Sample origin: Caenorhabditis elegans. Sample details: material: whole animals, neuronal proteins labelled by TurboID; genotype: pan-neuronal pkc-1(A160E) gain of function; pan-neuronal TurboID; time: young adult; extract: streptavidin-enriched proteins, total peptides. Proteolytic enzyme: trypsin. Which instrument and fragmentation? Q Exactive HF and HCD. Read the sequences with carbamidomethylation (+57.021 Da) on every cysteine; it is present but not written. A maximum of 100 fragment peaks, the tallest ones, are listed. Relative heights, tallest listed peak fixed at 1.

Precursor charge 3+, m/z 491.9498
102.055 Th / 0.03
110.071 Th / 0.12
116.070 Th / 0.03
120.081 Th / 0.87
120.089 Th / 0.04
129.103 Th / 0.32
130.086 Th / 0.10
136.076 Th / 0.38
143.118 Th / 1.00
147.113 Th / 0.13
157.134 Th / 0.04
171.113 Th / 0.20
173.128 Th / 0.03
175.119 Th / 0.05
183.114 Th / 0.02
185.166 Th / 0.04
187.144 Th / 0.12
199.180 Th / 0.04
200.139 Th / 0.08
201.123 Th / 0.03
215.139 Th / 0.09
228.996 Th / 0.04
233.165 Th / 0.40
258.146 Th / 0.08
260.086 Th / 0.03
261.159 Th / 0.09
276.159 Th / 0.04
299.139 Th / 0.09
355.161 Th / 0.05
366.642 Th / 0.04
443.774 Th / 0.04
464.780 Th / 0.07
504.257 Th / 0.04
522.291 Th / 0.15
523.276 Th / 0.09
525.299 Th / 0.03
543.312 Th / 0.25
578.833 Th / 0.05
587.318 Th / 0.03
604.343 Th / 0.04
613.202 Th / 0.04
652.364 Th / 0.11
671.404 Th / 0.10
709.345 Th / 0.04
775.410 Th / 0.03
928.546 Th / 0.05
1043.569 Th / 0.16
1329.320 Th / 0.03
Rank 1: GIFLDGSIKPAVEK
Probability correct: 99%
Other candidates: none
PTMs: none | Molecular formula: C68H112N16O20 | Monoisotopic mass: 1472.8239 Da | Precursor error: +2.5 ppm | Share of listed intensity explained: 73% | Bonds covered: 8 of 13 | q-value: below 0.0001 | Organism: Caenorhabditis elegans | Order not fixed by the main ion series: G1-I2, G6-I8, P10-V12
Identified fragments: {"y1 +K": 147.113, "y2 +E": 276.159, "y5 +PAV": 543.312, "y6 +K": 671.404, "y9 +GSI": 928.546, "y9^2": 464.780, "y10 +D": 1043.569, "y10^2": 522.291, "y11^2 +L": 578.833, "y12^2 +F": 652.364, "b2 +GI": 171.113, "y1-H2O": 129.103, "y1-NH3": 130.086, "y2-H2O": 258.146, "y5-H2O": 525.299, "a2": 143.118, "internal-SI-CO": 173.128, "internal-SI-H2O": 183.114, "internal-SI": 201.123, "internal-IF-CO": 233.165, "internal-DGS": 260.086, "internal-IF": 261.159, "imm(E)": 102.055, "imm(F)": 120.081}